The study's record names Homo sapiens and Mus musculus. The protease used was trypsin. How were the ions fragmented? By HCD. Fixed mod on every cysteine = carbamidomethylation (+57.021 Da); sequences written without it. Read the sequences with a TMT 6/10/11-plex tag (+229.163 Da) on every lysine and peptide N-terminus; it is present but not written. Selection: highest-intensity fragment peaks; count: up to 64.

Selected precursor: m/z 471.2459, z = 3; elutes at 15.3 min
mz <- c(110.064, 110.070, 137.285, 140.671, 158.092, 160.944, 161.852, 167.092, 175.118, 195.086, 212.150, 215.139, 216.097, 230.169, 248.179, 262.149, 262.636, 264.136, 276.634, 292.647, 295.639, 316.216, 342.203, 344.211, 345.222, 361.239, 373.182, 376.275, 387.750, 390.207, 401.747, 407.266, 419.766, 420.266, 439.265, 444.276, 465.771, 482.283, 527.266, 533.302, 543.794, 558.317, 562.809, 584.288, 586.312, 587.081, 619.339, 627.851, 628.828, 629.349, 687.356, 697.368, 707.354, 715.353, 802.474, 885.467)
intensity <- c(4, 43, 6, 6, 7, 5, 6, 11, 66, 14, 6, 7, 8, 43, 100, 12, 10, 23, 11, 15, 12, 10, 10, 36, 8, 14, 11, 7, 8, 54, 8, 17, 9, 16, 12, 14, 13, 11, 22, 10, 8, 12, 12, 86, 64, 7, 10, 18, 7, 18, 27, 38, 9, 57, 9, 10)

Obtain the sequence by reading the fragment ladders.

Precursor at m/z 471.2459 and 3+, hence neutral mass 1410.716 Da.

From the C-terminus, the y series, with water plus one proton (19.018) as its origin:
y1 175.118: +156.100 = R
y3 390.207: +215.089 = a gap that may be N + T, or Q + S (this step gives no order)
y4 527.266: +137.059 = H
y5 584.288: +57.022 = G
y6 697.368: +113.080 = L/I
Going from the last y ion to the whole peptide (MH+): 714.36 = a gap that this step does not resolve

Reading from the N-terminal end, the b series starts at a proton (1.007):
b1 344.211: +343.204 = N with the terminal +229.16
b3 586.312: +242.101 = a gap that may be N + Q (this step gives no order)
b4 715.353: +129.041 = E

Putting the steps together: N<gap 242.101>ELGH<gap 215.089>R. This is not a full sequence. L is written for L/I.

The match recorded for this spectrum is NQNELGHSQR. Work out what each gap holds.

QN weighs 242.102, for the gap of 242.101.
SQ weighs 215.091, for the gap of 215.089.
Total: 1410.717 Da calculated, 1410.716 Da from the precursor.

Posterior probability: 0.99
Interpreted peaks:
110.070: Imm-H
158.092: y1-NH3
167.092: internal-GH-CO
175.118: y1
195.086: internal-GH
216.097: internal-SQ
230.169: intact tag
264.136: y4 2+
292.647: y5 2+
316.216: a1
344.211: b1
373.182: y3-NH3
390.207: y3
444.276: a2
527.266: y4
558.317: a3
584.288: y5
586.312: b3
687.356: a4
697.368: y6
715.353: b4